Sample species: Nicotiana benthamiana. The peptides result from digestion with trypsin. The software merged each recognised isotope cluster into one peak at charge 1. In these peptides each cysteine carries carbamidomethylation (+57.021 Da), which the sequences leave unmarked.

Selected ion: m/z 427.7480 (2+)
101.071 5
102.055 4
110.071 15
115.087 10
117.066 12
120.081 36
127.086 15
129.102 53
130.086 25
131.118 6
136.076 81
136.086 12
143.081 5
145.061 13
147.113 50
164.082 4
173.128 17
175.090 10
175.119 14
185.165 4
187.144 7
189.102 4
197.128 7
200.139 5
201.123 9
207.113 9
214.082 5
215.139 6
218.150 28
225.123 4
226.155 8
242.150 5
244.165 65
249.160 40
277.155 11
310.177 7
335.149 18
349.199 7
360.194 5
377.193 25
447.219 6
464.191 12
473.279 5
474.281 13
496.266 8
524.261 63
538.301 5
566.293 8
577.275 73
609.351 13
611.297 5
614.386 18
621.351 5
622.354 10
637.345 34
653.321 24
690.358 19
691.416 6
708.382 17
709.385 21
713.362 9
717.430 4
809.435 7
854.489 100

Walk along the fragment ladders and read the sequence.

The precursor, m/z 427.7480 with charge state 2+, has neutral mass 853.481 Da.

y series read C-terminus first; origin at water plus a proton (19.018):
y1 147.113: +128.095 = K
y2 218.150: +71.037 = A
y? 691.416: +473.266 = residues not identified by this step
Between the last y ion and the whole peptide (MH+): 163.07 = a mass that would fit Y

Start at 1.007 (a proton) and follow the b series from the N-terminus:
b1 164.082: +163.075 = a mass that would fit Y
b? 377.193: +213.111 = a gap (could be G + R, or N + V, in either order)
b? 524.261: +147.068 = F
b? 637.345: +113.084 = L/I
b? 708.382: +71.037 = A
Delta mass, final b ion to full peptide (MH+ minus water): 128.10 = K

That gives <gap 163.075><gap 213.111>FLAK; these steps do not settle the rest. Each L may be isoleucine.

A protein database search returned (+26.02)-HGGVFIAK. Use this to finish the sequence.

The gap of 163.075 is (+26.02)-H, calculated 163.075.
The gap of 213.111 is GGV, calculated 213.111.
The whole peptide comes to 853.481 Da, against 853.481 measured.

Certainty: good, 85%
Fragment ions: 110.07 is imm H | 120.08 is imm F | 129.10 is y1-H2O | 130.09 is y1-NH3 | 136.09 is a1 | 147.11 is y1 | 164.08 is b1 | 189.10 is b4²⁺ | 200.14 is y2-H2O | 201.12 is y2-NH3 | 218.15 is y2 | 349.20 is a4 | 377.19 is b4 | 496.27 is a5 | 524.26 is b5 | 609.35 is a6 | 637.35 is b6 | 691.42 is y7 | 708.38 is b7 | 854.49 is parent